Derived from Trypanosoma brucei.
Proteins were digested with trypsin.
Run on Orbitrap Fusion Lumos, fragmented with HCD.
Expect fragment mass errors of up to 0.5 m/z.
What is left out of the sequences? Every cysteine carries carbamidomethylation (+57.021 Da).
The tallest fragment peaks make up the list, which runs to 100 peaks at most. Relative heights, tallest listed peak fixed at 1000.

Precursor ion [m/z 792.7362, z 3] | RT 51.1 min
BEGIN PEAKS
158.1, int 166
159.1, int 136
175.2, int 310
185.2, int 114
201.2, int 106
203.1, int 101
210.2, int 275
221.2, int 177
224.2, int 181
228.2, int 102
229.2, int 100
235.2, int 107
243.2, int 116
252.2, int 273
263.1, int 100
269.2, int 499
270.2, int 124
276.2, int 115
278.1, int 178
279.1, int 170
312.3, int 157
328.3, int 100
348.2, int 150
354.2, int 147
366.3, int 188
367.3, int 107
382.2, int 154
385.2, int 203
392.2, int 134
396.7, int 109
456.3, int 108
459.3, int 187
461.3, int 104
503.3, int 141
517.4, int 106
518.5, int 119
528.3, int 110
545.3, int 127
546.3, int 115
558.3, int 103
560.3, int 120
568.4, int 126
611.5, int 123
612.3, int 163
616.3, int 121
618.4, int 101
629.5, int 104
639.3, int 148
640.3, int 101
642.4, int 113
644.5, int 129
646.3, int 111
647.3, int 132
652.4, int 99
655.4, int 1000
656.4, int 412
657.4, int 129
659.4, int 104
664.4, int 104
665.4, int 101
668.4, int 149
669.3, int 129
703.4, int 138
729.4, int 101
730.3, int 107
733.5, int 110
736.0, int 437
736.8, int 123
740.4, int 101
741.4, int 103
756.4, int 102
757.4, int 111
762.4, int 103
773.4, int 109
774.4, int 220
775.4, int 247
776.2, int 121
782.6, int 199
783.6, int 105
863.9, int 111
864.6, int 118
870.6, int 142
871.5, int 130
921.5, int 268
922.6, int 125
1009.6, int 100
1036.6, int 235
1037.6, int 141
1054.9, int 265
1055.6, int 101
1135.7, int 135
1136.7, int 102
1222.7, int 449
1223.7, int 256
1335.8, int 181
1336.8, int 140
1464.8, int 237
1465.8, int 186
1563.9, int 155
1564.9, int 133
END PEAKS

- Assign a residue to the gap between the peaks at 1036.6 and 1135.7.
  The gap is 99.1, which matches valine (V), residue mass 99.1.

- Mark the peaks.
  175.2,y1
312.3,y2
459.3,y3
558.3,y4
655.4,y5
328.3,y5^2
921.5,y7
461.3,y7^2
1036.6,y8
1135.7,y9
1222.7,y10
1335.8,y11
668.4,y11^2
1464.8,y12
1563.9,y13
782.6,y13^2
1054.9,y18^2
736.0,y19^3
269.2,b3
366.3,b4
774.4,y6-H2O
252.2,b3-NH3
348.2,b4-H2O
656.4,y5 iso1
922.6,y7 iso1
1037.6,y8 iso1
1136.7,y9 iso1
1336.8,y11 iso1
1465.8,y12 iso1
1564.9,y13 iso1

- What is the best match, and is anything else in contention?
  {"NGPPGNLYVEISVDEHPVFHR": 0.99}

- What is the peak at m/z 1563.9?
  m/z 1563.9 represents y13, namely the last 13 residues (VEISVDEHPVFHR), charge 1+.

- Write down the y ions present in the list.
  y1, y2, y3, y4, y5, y7, y8, y9, y10, y11, y12, y13, y18 and y19.

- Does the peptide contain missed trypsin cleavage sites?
  There are none.

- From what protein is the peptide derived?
  Chaperone protein DNAJ, putative (Tb09.211.0330, Q38EC6), residues 201 to 221.